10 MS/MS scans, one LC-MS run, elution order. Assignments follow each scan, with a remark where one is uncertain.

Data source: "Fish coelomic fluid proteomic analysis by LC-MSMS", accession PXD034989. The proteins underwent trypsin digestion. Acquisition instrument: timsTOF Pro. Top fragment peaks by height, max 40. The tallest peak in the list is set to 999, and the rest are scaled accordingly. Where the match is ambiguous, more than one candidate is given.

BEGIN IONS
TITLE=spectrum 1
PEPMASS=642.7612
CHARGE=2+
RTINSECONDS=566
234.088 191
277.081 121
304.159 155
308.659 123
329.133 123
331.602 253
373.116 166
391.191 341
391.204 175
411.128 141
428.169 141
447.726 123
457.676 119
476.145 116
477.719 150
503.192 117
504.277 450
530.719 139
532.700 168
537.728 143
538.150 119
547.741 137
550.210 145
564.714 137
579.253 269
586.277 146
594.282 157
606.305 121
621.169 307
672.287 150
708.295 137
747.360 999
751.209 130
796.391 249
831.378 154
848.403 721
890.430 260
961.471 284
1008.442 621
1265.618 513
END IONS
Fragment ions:
- y6, 747.360
- y7, 848.403
- y8, 1008.442
- y4, 504.277
- y3, 391.191
- b3-CH4SO, 373.116
- y2, 304.159
- y7-NH3, 831.378
- b2, 277.081
- b4, 538.150
Candidates, best first:
1) EM[Oxidation]C[Carbamidomethyl]TNEISER - 0.99
Calculated monoisotopic mass: 1283.5122 Da

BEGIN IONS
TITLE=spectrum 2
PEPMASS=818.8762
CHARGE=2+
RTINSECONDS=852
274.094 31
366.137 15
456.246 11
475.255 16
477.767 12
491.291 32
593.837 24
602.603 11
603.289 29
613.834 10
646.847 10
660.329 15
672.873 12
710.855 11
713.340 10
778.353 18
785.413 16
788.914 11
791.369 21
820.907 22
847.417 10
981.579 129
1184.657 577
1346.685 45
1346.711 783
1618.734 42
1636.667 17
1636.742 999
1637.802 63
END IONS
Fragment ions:
- precursor, 1636.742
- y5, 603.289
- y4-H2O, 456.246
Candidates, best first:
1) GC[Carbamidomethyl]TLSETEREPETK - 0.60
2) SPALSM[Oxidation]SRMGGGQGER - 0.10
3) another sequence or form - 0.30
Another sequence also explains some of the peaks.

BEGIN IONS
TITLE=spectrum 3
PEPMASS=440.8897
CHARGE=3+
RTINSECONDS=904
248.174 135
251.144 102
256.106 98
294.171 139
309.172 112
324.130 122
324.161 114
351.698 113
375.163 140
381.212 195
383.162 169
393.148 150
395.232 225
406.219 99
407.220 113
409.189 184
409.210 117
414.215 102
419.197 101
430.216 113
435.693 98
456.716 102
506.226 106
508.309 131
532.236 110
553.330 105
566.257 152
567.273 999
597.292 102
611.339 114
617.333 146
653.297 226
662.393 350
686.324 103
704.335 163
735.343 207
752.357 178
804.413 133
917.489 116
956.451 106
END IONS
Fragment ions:
- y5, 567.273
- y3, 381.212
- y6, 704.335
- b5, 617.333
- int. HGE, 324.130
- y7(2+), 409.210
- b5(2+), 309.172
- b5-CH4SO, 553.330
- y6-H2O, 686.324
Candidates, best first:
1) M[Oxidation]KVELHGESFK - 0.90
Calculated monoisotopic mass: 1319.6544 Da

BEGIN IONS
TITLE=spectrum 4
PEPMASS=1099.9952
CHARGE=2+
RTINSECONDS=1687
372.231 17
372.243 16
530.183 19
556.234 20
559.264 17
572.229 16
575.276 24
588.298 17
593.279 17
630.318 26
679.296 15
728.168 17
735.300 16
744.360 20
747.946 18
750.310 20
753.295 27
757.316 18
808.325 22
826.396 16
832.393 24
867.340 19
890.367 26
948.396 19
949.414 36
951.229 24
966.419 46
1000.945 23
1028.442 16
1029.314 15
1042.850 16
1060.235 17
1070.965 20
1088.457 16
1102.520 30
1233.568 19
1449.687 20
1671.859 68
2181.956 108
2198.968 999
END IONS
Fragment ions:
- precursor, 2198.968
- b9, 966.419
- b7, 753.295
- y6, 630.318
- y7, 744.360
- y12, 1233.568
- b8, 867.340
- b9-H2O, 948.396
- y3, 372.231
- b6-H2O, 572.229
- b7-H2O, 735.300
Candidates, best first:
1) EASNTSYNVSSEVSNGNSPQK - 0.90
Calculated monoisotopic mass: 2197.9723 Da

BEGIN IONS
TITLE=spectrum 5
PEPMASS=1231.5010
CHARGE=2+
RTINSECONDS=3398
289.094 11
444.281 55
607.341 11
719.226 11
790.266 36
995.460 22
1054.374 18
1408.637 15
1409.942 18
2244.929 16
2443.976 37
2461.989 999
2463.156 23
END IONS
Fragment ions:
- precursor, 2461.989
- y4, 444.281
- b8, 790.266
- y9, 995.460
- b10, 1054.374
- y20, 2244.929
- b7, 719.226
- y5, 607.341
- b3, 289.094
Candidates, best first:
1) GC[Carbamidomethyl]AEGDEAYTSYYSDADYPVTK - 0.90
Calculated monoisotopic mass: 2460.9904 Da

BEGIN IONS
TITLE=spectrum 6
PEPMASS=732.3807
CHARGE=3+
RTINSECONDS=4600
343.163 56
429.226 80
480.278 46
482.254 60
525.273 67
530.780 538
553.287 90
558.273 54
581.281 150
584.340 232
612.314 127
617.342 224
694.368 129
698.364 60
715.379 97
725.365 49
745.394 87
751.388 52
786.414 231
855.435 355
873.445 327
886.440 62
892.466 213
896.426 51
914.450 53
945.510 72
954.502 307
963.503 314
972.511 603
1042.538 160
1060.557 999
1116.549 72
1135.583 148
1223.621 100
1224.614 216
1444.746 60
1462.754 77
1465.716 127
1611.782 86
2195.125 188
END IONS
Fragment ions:
- y9, 1060.557
- b9, 972.511
- y9(2+), 530.780
- b8-H2O, 855.435
- b8, 873.445
- y8, 963.503
- b9-H2O, 954.502
- b5, 584.340
- b7, 786.414
- y5, 617.342
- y7, 892.466
- precursor, 2195.125
- int. PAFQH, 581.281
- b10, 1135.583
- int. PAFQHL, 694.368
- y10(2+), 612.314
- y10, 1223.621
- b6, 715.379
- y6, 745.394
- y14, 1611.782
- y13-H2O, 1462.754
- y8(2+), 482.254
- b6-NH3, 698.364
- int. DIN, 343.163
- y4, 480.278
Candidates, best first:
1) KDINLMASVYPAFQHLGYK - 0.99
Calculated monoisotopic mass: 2194.1245 Da

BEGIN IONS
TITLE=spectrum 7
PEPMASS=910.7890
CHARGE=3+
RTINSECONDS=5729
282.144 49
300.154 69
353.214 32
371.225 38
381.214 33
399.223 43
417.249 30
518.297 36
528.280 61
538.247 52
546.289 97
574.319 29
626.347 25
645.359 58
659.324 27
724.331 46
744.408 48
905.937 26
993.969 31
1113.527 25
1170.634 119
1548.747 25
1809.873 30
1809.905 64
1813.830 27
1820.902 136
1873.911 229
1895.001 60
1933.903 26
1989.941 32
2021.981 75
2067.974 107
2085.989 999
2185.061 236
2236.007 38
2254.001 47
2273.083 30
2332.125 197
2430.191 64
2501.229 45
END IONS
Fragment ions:
- y17, 2085.989
- y18, 2185.061
- y15, 1873.911
- y19, 2332.125
- y17-H2O, 2067.974
- b5, 546.289
- y17-CH4SO, 2021.981
- b3, 300.154
- y15-CH4SO, 1809.905
- b5-H2O, 528.280
- b6, 645.359
- int. PDPEV, 538.247
- b3-H2O, 282.144
- y6, 744.408
- int. PDPEVW, 724.331
- b4, 399.223
- a4, 371.225
- a5, 518.297
- b4-H2O, 381.214
- int. VAVF, 417.249
- y12, 1548.747
Candidates, best first:
1) EVAVFVPDPEVWFLENDHLM[Oxidation]VTK - 0.90
Calculated monoisotopic mass: 2729.3411 Da

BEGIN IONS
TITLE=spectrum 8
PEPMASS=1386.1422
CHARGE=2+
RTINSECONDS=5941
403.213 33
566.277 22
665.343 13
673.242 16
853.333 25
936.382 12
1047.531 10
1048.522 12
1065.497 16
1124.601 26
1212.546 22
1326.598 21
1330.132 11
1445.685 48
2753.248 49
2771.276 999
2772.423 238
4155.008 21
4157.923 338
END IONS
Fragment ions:
- precursor, 2771.276
- y12, 1445.685
- y3, 403.213
- b7, 853.333
- b10, 1212.546
- y4, 566.277
- b11, 1326.598
- b9, 1065.497
- b6-NH3, 673.242
- y5, 665.343
- y9, 1047.531
Candidates, best first:
1) NPDTDFYVLFNPWDPADVVYMPR - 0.90
Calculated monoisotopic mass: 2770.2737 Da

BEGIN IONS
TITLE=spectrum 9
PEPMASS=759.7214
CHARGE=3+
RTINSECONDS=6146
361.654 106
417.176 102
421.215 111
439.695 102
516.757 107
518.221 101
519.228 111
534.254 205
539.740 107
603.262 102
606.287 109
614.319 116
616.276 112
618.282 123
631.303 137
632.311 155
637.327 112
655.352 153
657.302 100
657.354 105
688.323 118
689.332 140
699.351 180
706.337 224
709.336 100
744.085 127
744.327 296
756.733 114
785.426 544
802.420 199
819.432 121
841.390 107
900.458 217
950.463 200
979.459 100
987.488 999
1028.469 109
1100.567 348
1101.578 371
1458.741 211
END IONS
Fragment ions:
- y8, 987.488
- y6, 785.426
- y19-H2O(2+), 1101.578
- y9, 1100.567
- b7, 706.337
- y7, 900.458
- y12, 1458.741
- b5, 534.254
- b9, 950.463
- y11-H2O(2+), 655.352
- b8, 819.432
- b7-H2O, 688.323
Candidates, best first:
1) GITDFATIMNILSDWQNLPK - 0.90
Calculated monoisotopic mass: 2276.1511 Da

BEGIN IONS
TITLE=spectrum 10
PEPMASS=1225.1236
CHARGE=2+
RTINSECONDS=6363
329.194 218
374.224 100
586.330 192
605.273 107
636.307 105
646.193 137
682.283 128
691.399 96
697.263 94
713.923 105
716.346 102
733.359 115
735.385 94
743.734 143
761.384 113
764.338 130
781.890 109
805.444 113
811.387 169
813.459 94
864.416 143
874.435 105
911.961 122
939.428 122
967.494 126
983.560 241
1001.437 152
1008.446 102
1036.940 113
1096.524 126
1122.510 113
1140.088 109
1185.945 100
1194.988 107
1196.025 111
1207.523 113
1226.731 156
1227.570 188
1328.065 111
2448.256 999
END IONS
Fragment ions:
- y10, 983.560
- y3, 329.194
- y6, 586.330
- y8, 813.459
Candidates, best first:
1) TAVFESDIAIQAGYGINILGSGPR - 0.60
2) another sequence or form - 0.40